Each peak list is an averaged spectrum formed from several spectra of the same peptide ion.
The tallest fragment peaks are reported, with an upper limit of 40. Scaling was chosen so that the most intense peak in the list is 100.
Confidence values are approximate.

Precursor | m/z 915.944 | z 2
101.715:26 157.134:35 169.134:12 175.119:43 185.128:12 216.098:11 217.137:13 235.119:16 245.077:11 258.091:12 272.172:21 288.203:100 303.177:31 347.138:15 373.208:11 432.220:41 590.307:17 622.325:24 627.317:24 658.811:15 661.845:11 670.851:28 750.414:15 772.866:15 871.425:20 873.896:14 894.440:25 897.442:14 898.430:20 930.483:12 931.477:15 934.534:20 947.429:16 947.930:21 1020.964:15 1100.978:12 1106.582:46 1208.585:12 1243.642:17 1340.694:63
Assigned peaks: 175.119 y1; 288.203 y2; 750.414 y6; 934.534 y8; 1106.582 y10; 1243.642 y11; 622.325 y11++; 1340.694 y12; 670.851 y12++; 661.845 y12-H2O++; 258.091 b2-H2O; 157.134 AI-CO internal; 185.128 AI internal; 216.098 NT internal; 235.119 PH internal
Match: TM[Carbamyl]NTPHGDAITVFDLR, probable
Calculated monoisotopic mass: 1829.8730 Da

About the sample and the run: Biological source: Escherichia coli. The spectra were recorded with HCD fragmentation.